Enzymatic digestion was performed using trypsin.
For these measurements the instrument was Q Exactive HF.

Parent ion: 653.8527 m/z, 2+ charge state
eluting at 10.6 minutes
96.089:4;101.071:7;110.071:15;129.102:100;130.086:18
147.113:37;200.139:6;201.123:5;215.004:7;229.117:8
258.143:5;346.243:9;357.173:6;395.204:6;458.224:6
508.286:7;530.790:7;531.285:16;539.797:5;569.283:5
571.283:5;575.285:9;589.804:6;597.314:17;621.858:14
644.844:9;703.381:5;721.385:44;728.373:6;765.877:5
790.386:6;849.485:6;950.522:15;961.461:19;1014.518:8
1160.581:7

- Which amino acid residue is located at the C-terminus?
  That is lysine (K).

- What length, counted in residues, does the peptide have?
  11 residues.

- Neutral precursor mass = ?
  From (m/z − 1.00728) × 2 we get 1305.691 Da.

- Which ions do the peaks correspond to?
  147.113: y1 | 346.243: y3 | 721.385: y6 | 849.485: y7 | 950.522: y8 | 539.797: y9++ | 597.314: y10++ | 229.117: b2 | 357.173: b3 | 458.224: b4 | 961.461: b8 | 1160.581: b10 | 129.102: y1-H2O | 130.086: y1-NH3 | 703.381: y6-H2O | 530.790: y9-H2O++ | 531.285: y9-NH3++ | 569.283: b5-NH3 | 201.123: a2 | 644.844: precursor-H2O++ | 200.139: internal-AK | 575.285: internal-PYDAK | 101.071: Imm-Q

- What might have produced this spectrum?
  #1 IDQTKPYDAKK	very strong

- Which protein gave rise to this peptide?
  Myosin heavy chain, muscle (A0A7M7PYU5), residues 26 to 36; it is shared, with other genes numbering 28.

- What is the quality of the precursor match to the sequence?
  The error is -1.5 ppm, given a calculated m/z of 653.8537.

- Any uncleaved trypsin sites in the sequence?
  1: after K10.